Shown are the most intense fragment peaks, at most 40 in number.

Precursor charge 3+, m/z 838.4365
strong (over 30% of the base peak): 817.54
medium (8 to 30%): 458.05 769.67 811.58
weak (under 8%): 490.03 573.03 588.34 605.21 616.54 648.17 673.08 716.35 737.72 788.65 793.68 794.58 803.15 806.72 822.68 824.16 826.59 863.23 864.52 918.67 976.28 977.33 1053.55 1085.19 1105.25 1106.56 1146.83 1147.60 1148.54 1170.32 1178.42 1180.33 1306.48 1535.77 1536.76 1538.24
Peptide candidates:
- [+229.1629]-M[+15.9949]K[+229.1629]EDTESLEIFQNEVAR - 99%
Mods: a TMT 6/10/11-plex tag on the N-terminus, oxidation on M1 and a TMT 6/10/11-plex tag on K2 | Mass error: -0.3 ppm | Share of listed intensity explained: 10% | Cleavages seen: 3 of 16 | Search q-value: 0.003 | Protein's organism: Homo sapiens | Order not fixed by the main ion series: M1-D4, T5-L8, I10-R17
Matched peaks: 769.67 (b(9)++), 976.28 (y(8)), 977.33 (y(8) isotope), 1105.25 (y(9)), 1535.77 (y(13)), 1536.76 (y(13) isotope)

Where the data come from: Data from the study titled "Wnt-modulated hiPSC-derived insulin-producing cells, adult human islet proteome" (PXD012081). The biological source of the sample is Homo sapiens. The sample: run type: fraction series; material: hiPSC-derived pancreatic endocrine cells and adult pancreatic islets (mixed in TMT pool); extract: basic pH reversed-phase peptide fraction. The peptides result from digestion with trypsin. Spectra were recorded on Orbitrap Fusion using CID fragmentation. MS2 resolution: low (0.5 m/z tolerance).